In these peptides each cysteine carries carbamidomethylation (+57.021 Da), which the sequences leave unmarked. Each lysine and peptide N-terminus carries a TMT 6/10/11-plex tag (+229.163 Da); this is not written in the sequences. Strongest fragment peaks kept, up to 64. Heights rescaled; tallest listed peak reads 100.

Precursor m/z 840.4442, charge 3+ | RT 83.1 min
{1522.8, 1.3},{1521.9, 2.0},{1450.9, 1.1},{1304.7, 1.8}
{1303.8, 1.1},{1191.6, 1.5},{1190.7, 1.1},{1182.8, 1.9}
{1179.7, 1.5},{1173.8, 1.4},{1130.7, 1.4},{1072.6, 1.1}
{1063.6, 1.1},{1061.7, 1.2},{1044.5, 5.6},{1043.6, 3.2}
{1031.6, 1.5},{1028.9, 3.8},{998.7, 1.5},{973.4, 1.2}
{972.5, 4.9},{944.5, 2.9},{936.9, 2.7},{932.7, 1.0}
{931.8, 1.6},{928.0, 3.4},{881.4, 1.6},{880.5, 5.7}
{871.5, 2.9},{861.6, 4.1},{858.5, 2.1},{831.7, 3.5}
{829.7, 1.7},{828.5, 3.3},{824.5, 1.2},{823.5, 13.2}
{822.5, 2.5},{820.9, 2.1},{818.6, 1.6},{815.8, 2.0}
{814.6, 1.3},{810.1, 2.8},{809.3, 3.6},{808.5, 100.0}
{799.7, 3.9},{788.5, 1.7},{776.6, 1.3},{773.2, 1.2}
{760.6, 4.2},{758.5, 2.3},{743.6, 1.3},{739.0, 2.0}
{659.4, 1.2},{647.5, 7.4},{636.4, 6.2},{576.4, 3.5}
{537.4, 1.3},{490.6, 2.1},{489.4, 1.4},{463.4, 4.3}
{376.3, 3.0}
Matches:
  DISNVGEVSCGSSHTIALSK (0.99)
Modifications: only the fixed ones; Calculated mass: 2518.3103 Da; Precursor error: +0.2 ppm; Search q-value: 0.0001; Taxon: Homo sapiens; Observed mass: 2518.311 Da; Residues the ladder does not order: D1-V5, G6-E7, S9-S13
Explained peaks: y1+ (376.3), y2+ (463.4), y3+ (576.4), y4+ (647.5), y12++ (739.0), b5+ (758.5), y5+ (760.6), b14-H2O++ (820.9), y6+ (861.6), b15-H2O++ (871.5), b15++ (880.5), b16-H2O++ (928.0), b16++ (936.9), b7+ (944.5), b17++ (972.5), b18++ (1028.9), b8+ (1043.6), b13+ (1521.9), b13+ M+1 (1522.8)

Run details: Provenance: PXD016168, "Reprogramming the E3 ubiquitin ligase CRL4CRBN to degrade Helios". Species: Homo sapiens. The sample: run type: fraction series; strain: Jurkat; material: cells; health: T-cell acute lymphoblastic leukemia cell line; time: 4 hours; tmt channels: vehicle (DMSO) x3, ALV1 1 µM, ALV2 1 µM; fraction: 10. Digestion of the proteins employed trypsin. Instrument: Orbitrap Fusion Lumos, CID. Fragments were measured at unit resolution, so match them within 0.5 m/z.